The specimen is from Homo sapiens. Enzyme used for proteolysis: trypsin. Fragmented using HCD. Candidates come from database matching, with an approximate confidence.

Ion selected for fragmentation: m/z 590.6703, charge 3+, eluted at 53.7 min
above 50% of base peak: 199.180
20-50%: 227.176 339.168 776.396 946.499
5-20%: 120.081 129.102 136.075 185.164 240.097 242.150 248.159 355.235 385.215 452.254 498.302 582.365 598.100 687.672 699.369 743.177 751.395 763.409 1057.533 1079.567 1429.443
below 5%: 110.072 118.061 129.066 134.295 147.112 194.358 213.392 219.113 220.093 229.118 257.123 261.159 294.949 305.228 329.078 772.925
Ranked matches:
1) IIQQVLQGLDYLHTK selected as M+1 (confidence 90%)
Mods: none; Calculated mass: 1767.9883 Da; Matched intensity: 69%; Cleavages seen: 9 of 14; Protein match: SRSF protein kinase 1 (SRPK1, Q96SB4); Location: 192-206; Measured neutral mass: 1768.989 Da (M+1 peak)
Ions assigned: 110.072 immonium H; 129.102 y(1)-H2O; 136.075 immonium Y; 147.112 y(1); 199.180 a(2); 227.176 b(2); 229.118 int(LD); 242.150 int(IQ); 248.159 y(2); 257.123 int(QQ); 355.235 b(3); 385.215 y(3); 498.302 y(4); 582.365 b(5); 699.369 y(12)-NH3++; 763.409 y(13)-NH3++; 776.396 y(6); 946.499 y(8); 1057.533 y(9)-NH3